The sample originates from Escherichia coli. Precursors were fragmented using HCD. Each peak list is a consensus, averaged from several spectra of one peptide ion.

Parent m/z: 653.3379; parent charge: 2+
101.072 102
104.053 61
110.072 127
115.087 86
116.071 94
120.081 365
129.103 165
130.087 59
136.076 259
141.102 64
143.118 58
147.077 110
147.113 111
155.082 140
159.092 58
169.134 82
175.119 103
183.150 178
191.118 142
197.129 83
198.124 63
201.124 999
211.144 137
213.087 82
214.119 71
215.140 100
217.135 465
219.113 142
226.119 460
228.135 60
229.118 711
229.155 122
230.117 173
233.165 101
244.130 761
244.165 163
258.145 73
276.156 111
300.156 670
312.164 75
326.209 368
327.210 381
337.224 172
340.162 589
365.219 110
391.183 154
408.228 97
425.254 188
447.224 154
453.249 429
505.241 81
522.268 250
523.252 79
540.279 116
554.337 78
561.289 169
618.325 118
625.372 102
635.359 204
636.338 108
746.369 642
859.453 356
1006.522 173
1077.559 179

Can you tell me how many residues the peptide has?
Number of residues: 12.

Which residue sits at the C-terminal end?
Lysine [K].

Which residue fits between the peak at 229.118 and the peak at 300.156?
They sit 71.038 apart, and that matches alanine (A) (residue mass 71.037).

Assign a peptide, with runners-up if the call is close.
  DIAFIGQGIDEK 0.99

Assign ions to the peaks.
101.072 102 imm. Q
104.053 61 ?
110.072 127 ?
115.087 86 ?
116.071 94 ?
120.081 365 imm. F
129.103 165 y1-H2O
130.087 59 y1-NH3
136.076 259 ?
141.102 64 ?
143.118 58 ?
147.077 110 ?
147.113 111 y1
155.082 140 ?
159.092 58 ?
169.134 82 ?
175.119 103 ?
183.150 178 ?
191.118 142 ?
197.129 83 ?
198.124 63 ?
201.124 999 a2
211.144 137 ?
213.087 82 ?
214.119 71 ?
215.140 100 ?
217.135 465 ?
219.113 142 ?
226.119 460 ?
228.135 60 ?
229.118 711 b2
229.155 122 ?
230.117 173 ?
233.165 101 ?
244.130 761 ?
244.165 163 ?
258.145 73 y2-H2O
276.156 111 y2
300.156 670 b3
312.164 75 ?
326.209 368 ?
327.210 381 ?
337.224 172 ?
340.162 589 ?
365.219 110 ?
391.183 154 y3
408.228 97 ?
425.254 188 ?
447.224 154 b4
453.249 429 ?
505.241 81 ?
522.268 250 ?
523.252 79 ?
540.279 116 ?
554.337 78 ?
561.289 169 y5
618.325 118 ?
625.372 102 ?
635.359 204 ?
636.338 108 ?
746.369 642 y7
859.453 356 y8
1006.522 173 y9
1077.559 179 y10

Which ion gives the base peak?
m/z 201.124 corresponds to a2, i.e. the first 2 residues (DI), charge 1+, minus CO.

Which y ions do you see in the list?
y1, y2, y3, y5, y7, y8, y9 and y10.

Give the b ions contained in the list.
b2, b3 and b4.

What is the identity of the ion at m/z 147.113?
The ion at m/z 147.113 is y1, corresponding to the last residue (K), charge 1+.